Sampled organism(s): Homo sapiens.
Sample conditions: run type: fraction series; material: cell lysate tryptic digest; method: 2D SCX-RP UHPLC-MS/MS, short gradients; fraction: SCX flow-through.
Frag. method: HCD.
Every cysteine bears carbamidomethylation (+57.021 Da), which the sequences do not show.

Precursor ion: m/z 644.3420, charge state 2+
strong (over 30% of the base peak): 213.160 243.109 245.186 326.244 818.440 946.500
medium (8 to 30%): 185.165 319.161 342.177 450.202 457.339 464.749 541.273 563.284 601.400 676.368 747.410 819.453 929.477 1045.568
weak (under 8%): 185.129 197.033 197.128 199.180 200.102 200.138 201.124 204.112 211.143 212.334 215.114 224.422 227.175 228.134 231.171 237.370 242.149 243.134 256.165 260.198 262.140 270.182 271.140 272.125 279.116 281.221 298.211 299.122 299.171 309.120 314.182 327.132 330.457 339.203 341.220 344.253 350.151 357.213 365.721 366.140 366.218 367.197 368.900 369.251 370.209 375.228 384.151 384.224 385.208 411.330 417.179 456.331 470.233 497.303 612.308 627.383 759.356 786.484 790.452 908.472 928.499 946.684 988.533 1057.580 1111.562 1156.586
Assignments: internal-AI at 185.129, internal-IL-CO at 199.180, internal-QA at 200.102, internal-VQ-CO at 200.138, a3 at 215.114, internal-IL at 227.175, internal-VQ at 228.134, internal-AAV at 242.149, b3 at 243.109, internal-AAI at 256.165, y2 at 262.140, internal-QAA at 271.140, internal-AIL at 298.211, internal-AVQ at 299.171, a4 at 314.182, y3 at 319.161, b4 at 342.177, internal-AAIL at 369.251, internal-AAVQ at 370.209, internal-QAAI at 384.224, internal-LMGD at 417.179, y4 at 450.202, y9-H2O²⁺ at 464.749, b5 at 470.233, b6 at 541.273, y5 at 563.284, b7 at 612.308, y6 at 676.368, y7 at 747.410, y8 at 818.440, y9-H2O at 928.499, y9-NH3 at 929.477, y9 at 946.500, y10 at 1045.568
Suggested sequence: [Carbamyl]-GAAVQAAILMGDK [0.99]
Modified residues: carbamylation on the N-terminus; Chemical formula: C54H94N16O18S; Theoretical neutral mass: 1286.6653 Da; Precursor error: +3.2 ppm; Matched intensity: 55%; Stretches of unproven order: G1-A3, D12-K13